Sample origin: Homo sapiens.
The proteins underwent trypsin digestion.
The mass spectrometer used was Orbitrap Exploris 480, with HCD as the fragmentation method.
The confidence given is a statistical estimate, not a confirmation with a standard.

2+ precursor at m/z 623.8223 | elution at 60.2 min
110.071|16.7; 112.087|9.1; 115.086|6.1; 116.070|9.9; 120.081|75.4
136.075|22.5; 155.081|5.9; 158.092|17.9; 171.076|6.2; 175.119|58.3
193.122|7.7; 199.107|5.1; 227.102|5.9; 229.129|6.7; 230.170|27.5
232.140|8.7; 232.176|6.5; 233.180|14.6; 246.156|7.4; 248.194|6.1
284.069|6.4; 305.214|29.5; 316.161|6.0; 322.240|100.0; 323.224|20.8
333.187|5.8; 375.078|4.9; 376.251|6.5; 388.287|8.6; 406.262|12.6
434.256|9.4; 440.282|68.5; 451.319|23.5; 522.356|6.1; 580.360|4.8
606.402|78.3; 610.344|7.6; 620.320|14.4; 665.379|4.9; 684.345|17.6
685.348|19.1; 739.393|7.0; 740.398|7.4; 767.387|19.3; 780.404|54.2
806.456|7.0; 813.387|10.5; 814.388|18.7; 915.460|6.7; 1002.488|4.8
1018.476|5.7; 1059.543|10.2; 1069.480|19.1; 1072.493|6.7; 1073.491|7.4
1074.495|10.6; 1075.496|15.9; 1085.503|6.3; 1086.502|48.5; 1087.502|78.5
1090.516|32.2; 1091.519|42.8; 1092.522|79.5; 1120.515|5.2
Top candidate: (+304.21)-EEGFFSAR
Reliability: 99%
Formula: C50[13C]7H84N12[15N]2O17
Matched intensity: 24%
Bond coverage: 7 of 7
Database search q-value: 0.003
Precursor neutral mass: 1245.630 Da
Annotated peaks: {"imm R-NH3": 112.087, "imm F": 120.081, "y(1)-NH3": 158.092, "y(1)": 175.119, "y(2)-NH3": 229.129, "y(2)": 246.156, "intact tag": 305.214, "y(3)-NH3": 316.161, "y(3)": 333.187, "a(1)": 406.262, "b(1)": 434.256, "b(3)": 620.320, "y(6)": 684.345, "a(4)": 739.393, "b(4)": 767.387, "y(7)": 813.387}